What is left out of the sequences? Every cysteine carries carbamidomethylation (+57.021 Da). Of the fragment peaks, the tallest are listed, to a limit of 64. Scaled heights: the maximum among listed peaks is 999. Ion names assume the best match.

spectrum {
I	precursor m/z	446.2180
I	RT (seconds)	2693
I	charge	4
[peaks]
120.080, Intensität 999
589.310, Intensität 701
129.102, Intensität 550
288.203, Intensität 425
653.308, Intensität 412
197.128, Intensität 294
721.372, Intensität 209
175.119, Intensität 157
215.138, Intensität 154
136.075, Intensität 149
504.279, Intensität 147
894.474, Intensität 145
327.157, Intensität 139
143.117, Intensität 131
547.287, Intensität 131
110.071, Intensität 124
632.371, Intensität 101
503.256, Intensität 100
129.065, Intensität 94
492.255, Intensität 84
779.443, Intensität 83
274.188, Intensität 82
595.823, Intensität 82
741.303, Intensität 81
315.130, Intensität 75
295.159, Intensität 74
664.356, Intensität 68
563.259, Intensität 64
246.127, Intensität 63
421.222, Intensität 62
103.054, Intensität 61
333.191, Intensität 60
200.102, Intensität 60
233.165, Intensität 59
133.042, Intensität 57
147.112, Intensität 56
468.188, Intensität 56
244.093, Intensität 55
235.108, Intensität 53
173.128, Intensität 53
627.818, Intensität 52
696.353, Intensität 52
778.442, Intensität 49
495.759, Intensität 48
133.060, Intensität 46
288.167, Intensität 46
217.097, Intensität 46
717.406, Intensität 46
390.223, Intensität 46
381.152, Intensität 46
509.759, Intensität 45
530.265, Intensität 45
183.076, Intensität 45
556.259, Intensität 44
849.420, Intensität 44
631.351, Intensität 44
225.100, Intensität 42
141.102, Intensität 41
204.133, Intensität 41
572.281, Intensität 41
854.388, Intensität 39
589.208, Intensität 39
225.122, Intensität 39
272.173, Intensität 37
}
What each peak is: y(1) 175.119, y(4) 556.259, y(5) 653.308, y(5)(2+) 327.157, y(7) 894.474, y(10)(2+) 627.818, y(11)(2+) 696.353, y(3)-CH4SO 421.222, y(3)-NH3 468.188, y(4)-CH4SO 492.255, y(5)-CH4SO 589.310, y(5)-CH4SO(2+) 295.159, y(6)-CH4SO 717.406, y(10)-CH4SO(2+) 595.823, a(2) 235.108, int(DQH) 381.152, Imm-H 110.071, Imm-F 120.080, Imm-C(cam) 133.042, Imm-Y 136.075
Proposed peptides:
1) FDQHSLCLKPAYM[Oxidation]R [probable]
Mods: oxidation on M13
Share of listed intensity explained: 46%
Bond coverage: 6 of 13
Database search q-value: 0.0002
Protein: C3H1-type domain-containing protein (TGME49_306400, S8G6X4)
Position in protein: 1225-1238
Measured neutral mass: 1780.843 Da
Order not fixed by the main ion series: F1-Q3, S5-C7, L8-K9, A11-M13

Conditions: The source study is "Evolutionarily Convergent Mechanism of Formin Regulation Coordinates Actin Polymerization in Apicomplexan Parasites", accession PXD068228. Species of origin: Toxoplasma gondii ME49. The sample: strain: ME49; extract: in-gel tryptic digest. Enzyme: trypsin. The mass spectrometer was Orbitrap Eclipse.